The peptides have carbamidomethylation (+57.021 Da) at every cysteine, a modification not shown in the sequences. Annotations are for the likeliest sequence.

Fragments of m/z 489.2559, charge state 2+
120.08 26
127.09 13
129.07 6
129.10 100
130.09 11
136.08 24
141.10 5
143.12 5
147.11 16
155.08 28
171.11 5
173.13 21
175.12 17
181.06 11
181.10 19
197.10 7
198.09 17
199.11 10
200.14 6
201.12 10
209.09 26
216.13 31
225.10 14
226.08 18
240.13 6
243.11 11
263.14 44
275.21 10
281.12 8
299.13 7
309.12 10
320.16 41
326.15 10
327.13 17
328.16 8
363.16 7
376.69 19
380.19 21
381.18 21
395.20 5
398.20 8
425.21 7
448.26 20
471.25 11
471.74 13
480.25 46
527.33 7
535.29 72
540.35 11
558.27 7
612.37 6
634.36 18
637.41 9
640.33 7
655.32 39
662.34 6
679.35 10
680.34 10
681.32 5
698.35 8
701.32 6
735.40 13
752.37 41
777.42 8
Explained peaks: 120.08 = imm F, 225.10 = b(2)-H2O, 226.08 = b(2)-NH3, 243.11 = b(2), 263.14 = y(2), 320.16 = y(3), 326.15 = b(3)-H2O, 327.13 = b(3)-NH3, 398.20 = b(8)-NH3++, 425.21 = b(4)-H2O, 448.26 = y(4), 480.25 = parent-H2O++, 535.29 = y(5), 634.36 = y(6), 698.35 = b(7)-NH3, 735.40 = y(7)
Top hit: QNTVSKGPF [confident, 99%]
Elemental formula: C43H68N12O14 | Monoisotopic mass: 976.4978 Da | Error: -0.6 ppm | Explained intensity: 34% | Bond coverage: 6 of 8 | From protein: Histone acetyltransferase KAT6A (KAT6A, Q92794) | Protein positions: 345-353 | Protein's organism: Homo sapiens | Observed mass: 976.497 Da | Specificity: one end was not made by the enzyme

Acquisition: The origin of the sample is Homo sapiens. Digestion: trypsin. The mass spectrometer used was Orbitrap Exploris 480, with HCD as the fragmentation method.